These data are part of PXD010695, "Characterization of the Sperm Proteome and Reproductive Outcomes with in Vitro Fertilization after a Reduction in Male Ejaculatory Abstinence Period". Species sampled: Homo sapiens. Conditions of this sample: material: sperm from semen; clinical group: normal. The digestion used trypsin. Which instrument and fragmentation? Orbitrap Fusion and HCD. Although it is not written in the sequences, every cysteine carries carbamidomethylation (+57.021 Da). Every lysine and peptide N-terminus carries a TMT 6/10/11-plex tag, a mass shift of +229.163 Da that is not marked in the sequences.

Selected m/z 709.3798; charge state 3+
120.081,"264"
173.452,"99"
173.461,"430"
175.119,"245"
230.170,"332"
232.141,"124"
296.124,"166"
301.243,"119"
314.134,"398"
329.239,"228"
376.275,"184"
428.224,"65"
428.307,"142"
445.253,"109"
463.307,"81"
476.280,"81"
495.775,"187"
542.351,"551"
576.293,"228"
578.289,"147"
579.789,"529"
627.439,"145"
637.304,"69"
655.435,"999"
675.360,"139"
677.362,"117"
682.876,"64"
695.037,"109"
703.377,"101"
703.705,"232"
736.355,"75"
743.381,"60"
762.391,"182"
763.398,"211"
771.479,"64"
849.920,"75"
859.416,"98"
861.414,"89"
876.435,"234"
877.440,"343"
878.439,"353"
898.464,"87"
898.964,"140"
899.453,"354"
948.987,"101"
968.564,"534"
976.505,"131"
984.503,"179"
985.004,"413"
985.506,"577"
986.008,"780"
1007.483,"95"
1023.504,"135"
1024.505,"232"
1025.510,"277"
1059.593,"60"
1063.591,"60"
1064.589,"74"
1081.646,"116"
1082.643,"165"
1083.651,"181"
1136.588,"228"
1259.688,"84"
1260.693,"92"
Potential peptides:
1. VVNLPTDLFNSVMNVGR with a sodium ion in place of a proton (+21.982 Da) (unlocalised) - very likely
Peaks accounted for: 120.081 immonium F, 175.119 y1, 230.170 tag ion, 232.141 y2, 301.243 a1, 329.239 b1, 428.224 y4-NH3, 428.307 b2, 445.253 y4, 542.351 b3, 576.293 y5, 627.439 a4, 637.304 y11(2+), 655.435 b4, 675.360 y6, 703.377 prec-H2O(3+), 703.705 prec-NH3(3+), 736.355 y13(2+), 762.391 y7, 849.920 y15(2+), 859.416 y8-NH3, 876.435 y8, 899.453 y16(2+), 1023.504 y9, 1136.588 y10